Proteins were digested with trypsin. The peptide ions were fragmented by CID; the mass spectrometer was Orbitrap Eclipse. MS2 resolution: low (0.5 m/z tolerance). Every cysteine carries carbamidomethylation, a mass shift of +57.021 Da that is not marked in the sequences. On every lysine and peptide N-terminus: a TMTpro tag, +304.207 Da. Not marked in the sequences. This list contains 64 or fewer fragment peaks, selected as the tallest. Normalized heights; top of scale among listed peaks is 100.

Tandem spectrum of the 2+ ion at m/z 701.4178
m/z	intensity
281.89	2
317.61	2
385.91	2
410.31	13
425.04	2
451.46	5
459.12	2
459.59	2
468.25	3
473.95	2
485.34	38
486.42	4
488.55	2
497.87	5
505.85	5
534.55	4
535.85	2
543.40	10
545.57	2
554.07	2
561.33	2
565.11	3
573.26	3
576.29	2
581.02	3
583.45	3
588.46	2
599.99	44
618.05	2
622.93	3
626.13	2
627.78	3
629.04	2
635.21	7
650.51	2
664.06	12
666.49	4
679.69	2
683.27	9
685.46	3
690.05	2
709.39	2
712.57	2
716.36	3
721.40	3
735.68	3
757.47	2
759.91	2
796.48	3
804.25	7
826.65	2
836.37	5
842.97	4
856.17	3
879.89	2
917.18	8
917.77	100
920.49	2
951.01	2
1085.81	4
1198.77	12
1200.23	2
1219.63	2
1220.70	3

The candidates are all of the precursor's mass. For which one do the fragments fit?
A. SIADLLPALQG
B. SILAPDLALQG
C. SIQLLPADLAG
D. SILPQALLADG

SIADLLPALQG, listed as A.

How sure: high
Peak identities: 485.34 is y5, 576.29 is b3, 917.77 is b6, 1085.81 is b8, 1198.77 is b9, 468.25 is y5-17, 486.42 is y5 M+1